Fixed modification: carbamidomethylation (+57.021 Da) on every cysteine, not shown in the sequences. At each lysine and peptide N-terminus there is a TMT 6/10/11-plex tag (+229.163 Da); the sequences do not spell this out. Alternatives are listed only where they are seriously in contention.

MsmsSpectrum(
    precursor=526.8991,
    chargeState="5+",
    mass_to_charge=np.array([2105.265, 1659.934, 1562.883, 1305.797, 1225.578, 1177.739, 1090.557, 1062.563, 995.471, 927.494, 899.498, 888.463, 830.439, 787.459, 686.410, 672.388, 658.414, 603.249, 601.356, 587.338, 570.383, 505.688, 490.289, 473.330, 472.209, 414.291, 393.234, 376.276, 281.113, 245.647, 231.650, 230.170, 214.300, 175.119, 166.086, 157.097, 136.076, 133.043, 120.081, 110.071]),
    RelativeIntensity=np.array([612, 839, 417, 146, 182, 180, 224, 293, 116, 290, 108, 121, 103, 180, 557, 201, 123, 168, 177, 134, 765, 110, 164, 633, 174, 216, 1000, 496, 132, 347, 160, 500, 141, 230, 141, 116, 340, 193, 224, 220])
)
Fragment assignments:
ion	m/z
y1 +K	376.28
y2 +P	473.33
y3 +P	570.38
y6 +SKY	1177.74
y7 +Q	1305.80
y9 +PC	1562.88
y10 +P	1659.93
b1 +Y	393.23
b2 +P	490.29
b3 +P	587.34
b4 +V	686.41
b5 +T	787.46
a4	658.41
int PCQSK	830.44
int PPCQSK	927.49
imm. C(cam)	133.04
imm. Y	136.08
intact tag	230.17
First choice: YPPVTPSPPCQSKYPPK [99%]
Mods: only the fixed ones; Precursor mass error: +1.7 ppm; Backbone bonds with an ion: 12 of 16; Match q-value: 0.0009; Protein: Small proline-rich protein 2A (SPRR2A, P35326); Protein positions: 54-70; Species: Homo sapiens; Order not fixed by the main ion series: P6-S7, P9-C10, S12-Y14

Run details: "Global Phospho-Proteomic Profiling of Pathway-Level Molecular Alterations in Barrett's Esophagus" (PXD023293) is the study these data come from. The sample was obtained from Homo sapiens. Sample details: material: esophageal biopsy; multiplexed: Barrett's esophagus, paired adjacent normal and non-Barrett's control biopsies. Digestion protease: trypsin. Measured on Q Exactive HF-X. Fragments with a clear isotope pattern were recalculated as singly charged ions.